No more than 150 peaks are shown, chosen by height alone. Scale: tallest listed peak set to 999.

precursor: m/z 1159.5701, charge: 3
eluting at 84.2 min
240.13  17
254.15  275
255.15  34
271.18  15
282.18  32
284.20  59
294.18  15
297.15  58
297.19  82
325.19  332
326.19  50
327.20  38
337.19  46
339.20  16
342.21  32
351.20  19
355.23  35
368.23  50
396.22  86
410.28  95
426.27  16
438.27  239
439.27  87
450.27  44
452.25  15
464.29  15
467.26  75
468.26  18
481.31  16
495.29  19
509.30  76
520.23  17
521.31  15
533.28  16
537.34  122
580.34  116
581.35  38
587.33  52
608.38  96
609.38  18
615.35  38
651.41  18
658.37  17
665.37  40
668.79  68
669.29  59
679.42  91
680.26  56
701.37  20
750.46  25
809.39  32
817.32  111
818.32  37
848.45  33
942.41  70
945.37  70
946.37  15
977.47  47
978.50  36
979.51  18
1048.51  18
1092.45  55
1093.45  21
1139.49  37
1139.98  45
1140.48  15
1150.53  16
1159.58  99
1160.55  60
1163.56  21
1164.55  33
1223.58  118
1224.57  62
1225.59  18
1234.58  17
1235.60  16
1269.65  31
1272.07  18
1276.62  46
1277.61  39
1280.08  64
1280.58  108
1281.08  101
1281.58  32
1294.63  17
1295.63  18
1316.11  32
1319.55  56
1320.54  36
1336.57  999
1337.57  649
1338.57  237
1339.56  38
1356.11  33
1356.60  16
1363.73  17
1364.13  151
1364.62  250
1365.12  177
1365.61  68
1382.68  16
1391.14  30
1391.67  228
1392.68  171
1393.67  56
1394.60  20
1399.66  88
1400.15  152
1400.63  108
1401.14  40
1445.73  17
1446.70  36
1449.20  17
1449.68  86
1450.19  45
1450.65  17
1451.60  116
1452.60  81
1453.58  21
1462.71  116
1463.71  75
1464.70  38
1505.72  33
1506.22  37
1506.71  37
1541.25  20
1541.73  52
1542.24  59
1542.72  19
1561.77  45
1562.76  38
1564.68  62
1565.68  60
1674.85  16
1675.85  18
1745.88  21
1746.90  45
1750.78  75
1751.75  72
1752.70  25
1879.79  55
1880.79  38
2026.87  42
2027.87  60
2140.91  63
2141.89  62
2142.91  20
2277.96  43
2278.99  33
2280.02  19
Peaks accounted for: 520.23 = y4+; 680.26 = y5+ +C[Carbamidomethyl]; 817.32 = y6+ +H; 945.37 = y7+ +Q; 1092.45 = y8+ +F; 1336.57 = y10+ +PF; 668.79 = y10++; 1451.60 = y11+ +D; 1564.68 = y12+ +L; 1750.78 = y13+ +W; 1879.79 = y14+ +E; 2026.87 = y15+ +F; 2140.91 = y16+ +N; 2277.96 = y17+ +H; 1139.49 = y17++; 1280.08 = y20++ +PAL; 1364.13 = y22++ +PA; 1399.66 = y23++ +A; 1449.20 = y24++ +V; 1505.72 = y25++ +L; 1541.25 = y26++ +A; 240.13 = b3+ +AAP; 297.15 = b4+ +G; 396.22 = b5+ +V; 467.26 = b6+ +A; 580.34 = b7+ +L; 679.42 = b8+ +V; 750.46 = b9+ +A; 1319.55 = y10-NH3+; 1391.14 = y23-NH3++; 368.23 = a5+; 254.15 = PGV internal; 282.18 = PAL internal; 284.20 = VAL internal; 325.19 = APGV internal; 337.19 = APAP internal; 339.20 = VAPA internal; 355.23 = ALVA internal; 438.27 = PGVAL internal; 450.27 = PAPAL internal; 533.28 = PALHN internal; 537.34 = PGVALV internal; 587.33 = PAPALH internal; 255.15 = PGV internal isotope; 326.19 = APGV internal isotope; 439.27 = PGVAL internal isotope; 468.26 = b6+ isotope; 581.35 = b7+ isotope; 669.29 = y10++ isotope; 818.32 = y6+ isotope; 946.37 = y7+ isotope; 1139.98 = y17++ isotope; 1140.48 = y17++ 2nd isotope; 1280.58 = y20++ isotope; 1281.08 = y20++ 2nd isotope; 1281.58 = y20++ 3rd isotope; 1337.57 = y10+ isotope; 1338.57 = y10+ 2nd isotope; 1339.56 = y10+ 3rd isotope; 1364.62 = y22++ isotope; 1365.12 = y22++ 2nd isotope; 1365.61 = y22++ 3rd isotope; 1400.15 = y23++ isotope; 1452.60 = y11+ isotope; 1506.22 = y25++ isotope; 1506.71 = y25++ 2nd isotope; 1565.68 = y12+ isotope; 1880.79 = y14+ isotope; 2027.87 = y15+ isotope; 2141.89 = y16+ isotope; 2142.91 = y16+ 2nd isotope
Candidate: AAPGVALVAPAPALHNFEWLDPFFQHC[Carbamidomethyl]QGC[Carbamidomethyl]R
Match probability: 99%
Mods: carbamidomethylation on C27 and carbamidomethylation on C30
Elemental formula: C159H230N44O41S2
Calculated monoisotopic mass: 3475.6707 Da
Mass error: +5.1 ppm
Bond coverage: 21 of 30
From protein: Asl1-like glycosyl hydrolase catalytic domain-containing protein (DPMN_048443, A0A9D4DA12)
Precursor neutral mass: 3475.688 Da

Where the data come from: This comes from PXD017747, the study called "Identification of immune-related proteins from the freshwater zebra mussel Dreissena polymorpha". Organism: Dreissena polymorpha. The digestion used trypsin. Mass spectrometer used: Q Exactive HF.